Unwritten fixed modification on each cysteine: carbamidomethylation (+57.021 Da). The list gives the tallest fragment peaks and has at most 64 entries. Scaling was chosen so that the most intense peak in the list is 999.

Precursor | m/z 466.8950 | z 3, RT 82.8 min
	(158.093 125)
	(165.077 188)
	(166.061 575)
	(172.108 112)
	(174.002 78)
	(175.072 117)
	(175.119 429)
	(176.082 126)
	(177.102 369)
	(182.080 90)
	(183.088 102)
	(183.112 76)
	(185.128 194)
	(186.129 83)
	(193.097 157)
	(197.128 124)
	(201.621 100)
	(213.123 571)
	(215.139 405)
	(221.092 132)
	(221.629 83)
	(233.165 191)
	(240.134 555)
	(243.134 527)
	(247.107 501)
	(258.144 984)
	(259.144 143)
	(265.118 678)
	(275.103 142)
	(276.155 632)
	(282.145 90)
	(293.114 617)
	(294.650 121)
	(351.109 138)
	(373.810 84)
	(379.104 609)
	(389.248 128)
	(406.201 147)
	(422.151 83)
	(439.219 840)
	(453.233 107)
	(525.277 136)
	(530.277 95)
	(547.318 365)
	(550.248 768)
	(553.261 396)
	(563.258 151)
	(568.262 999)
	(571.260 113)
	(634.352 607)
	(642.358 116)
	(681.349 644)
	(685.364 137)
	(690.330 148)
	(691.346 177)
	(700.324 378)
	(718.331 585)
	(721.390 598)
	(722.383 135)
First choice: [+27.9949]-HKGYGFIEYEK (0.85)
Molecular formula: C66H91N15O19; Calculated monoisotopic mass: 1397.6616 Da; Precursor mass error: +1.1 ppm; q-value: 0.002; Protein match: Poly(U)-binding-splicing factor PUF60 (Puf60, Q3UEB3); Position in protein: 271-281; Species: Mus musculus; Residues the ladder does not order: G3-G5, E10-K11
Annotated peaks:
	(158.093 125) [n/a]
	(165.077 188) [n/a]
	(166.061 575) [b1]
	(172.108 112) [n/a]
	(174.002 78) [n/a]
	(175.072 117) [n/a]
	(175.119 429) [n/a]
	(176.082 126) [n/a]
	(177.102 369) [n/a]
	(182.080 90) [n/a]
	(183.088 102) [n/a]
	(183.112 76) [n/a]
	(185.128 194) [n/a]
	(186.129 83) [n/a]
	(193.097 157) [n/a]
	(197.128 124) [n/a]
	(201.621 100) [n/a]
	(213.123 571) [n/a]
	(215.139 405) [n/a]
	(221.092 132) [n/a]
	(221.629 83) [n/a]
	(233.165 191) [n/a]
	(240.134 555) [n/a]
	(243.134 527) [n/a]
	(247.107 501) [n/a]
	(258.144 984) [y2-H2O]
	(259.144 143) [n/a]
	(265.118 678) [n/a]
	(275.103 142) [n/a]
	(276.155 632) [y2]
	(282.145 90) [n/a]
	(293.114 617) [n/a]
	(294.650 121) [n/a]
	(351.109 138) [n/a]
	(373.810 84) [n/a]
	(379.104 609) [n/a]
	(389.248 128) [n/a]
	(406.201 147) [y6-NH3++]
	(422.151 83) [n/a]
	(439.219 840) [y3]
	(453.233 107) [n/a]
	(525.277 136) [n/a]
	(530.277 95) [n/a]
	(547.318 365) [n/a]
	(550.248 768) [y4-H2O]
	(553.261 396) [y9++]
	(563.258 151) [n/a]
	(568.262 999) [y4]
	(571.260 113) [b5]
	(634.352 607) [n/a]
	(642.358 116) [n/a]
	(681.349 644) [y5]
	(685.364 137) [n/a]
	(690.330 148) [n/a]
	(691.346 177) [n/a]
	(700.324 378) [b6-H2O]
	(718.331 585) [b6]
	(721.390 598) [n/a]
	(722.383 135) [n/a]

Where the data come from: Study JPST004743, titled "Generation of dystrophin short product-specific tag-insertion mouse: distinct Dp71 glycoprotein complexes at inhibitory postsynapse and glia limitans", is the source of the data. Source organism: Mus musculus. Anti-HA immunoprecipitation of Dp71 complexes from adult mouse brain tissue; LC-MS/MS on a Q Exactive. Digestion of the proteins employed trypsin. Spectra were recorded on Q Exactive using HCD fragmentation.